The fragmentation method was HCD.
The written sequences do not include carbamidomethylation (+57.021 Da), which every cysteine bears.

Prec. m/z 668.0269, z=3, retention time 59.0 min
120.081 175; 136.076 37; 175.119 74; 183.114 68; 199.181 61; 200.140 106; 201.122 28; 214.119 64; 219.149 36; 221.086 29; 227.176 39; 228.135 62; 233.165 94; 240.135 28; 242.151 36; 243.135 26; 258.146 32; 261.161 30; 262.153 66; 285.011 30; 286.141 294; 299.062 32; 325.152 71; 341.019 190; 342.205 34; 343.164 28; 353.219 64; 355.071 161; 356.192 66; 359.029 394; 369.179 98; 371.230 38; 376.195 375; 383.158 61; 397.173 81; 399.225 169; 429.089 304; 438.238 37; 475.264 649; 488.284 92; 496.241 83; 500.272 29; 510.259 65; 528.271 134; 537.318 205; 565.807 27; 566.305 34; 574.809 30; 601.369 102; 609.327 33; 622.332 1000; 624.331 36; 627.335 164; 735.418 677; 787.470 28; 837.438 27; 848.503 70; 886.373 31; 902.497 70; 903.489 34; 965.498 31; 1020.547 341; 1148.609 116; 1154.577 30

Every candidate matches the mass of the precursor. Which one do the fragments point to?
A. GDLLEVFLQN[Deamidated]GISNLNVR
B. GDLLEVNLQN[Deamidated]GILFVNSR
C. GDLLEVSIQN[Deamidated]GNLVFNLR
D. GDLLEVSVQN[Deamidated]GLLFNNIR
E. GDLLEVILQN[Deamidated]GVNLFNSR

B = GDLLEVNLQN[Deamidated]GILFVNSR.

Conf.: 98%
Fragment assignments: 622.332 -> y5, 735.418 -> y6, 475.264 -> y4, 376.195 -> y3, 1020.547 -> y9, 286.141 -> b3, 120.081 -> imm(F), 399.225 -> b4, 627.335 -> b6, 528.271 -> b5, 1148.609 -> y10, 200.140 -> internal-NL-CO, 233.165 -> internal-LF-CO, 175.119 -> y1, 325.152 -> internal-EVN-H2O, 848.503 -> y7, 356.192 -> internal-NLQ, 262.153 -> y2, 510.259 -> b5-H2O, 214.119 -> internal-VN, 228.135 -> internal-NL, 199.181 -> internal-LL-CO, 227.176 -> internal-LL, 371.230 -> a4, 242.151 -> internal-LQ, 566.305 -> y10-H2O^2 iso1, 342.205 -> internal-DLL, 609.327 -> b6-H2O, 258.146 -> a3, 965.498 -> b9-NH3, 1154.577 -> b11, 261.161 -> internal-LF, 574.809 -> y10^2, 500.272 -> a5, 343.164 -> internal-EVN, 565.807 -> y10-H2O^2, 837.438 -> b8-NH3, 243.135 -> internal-LE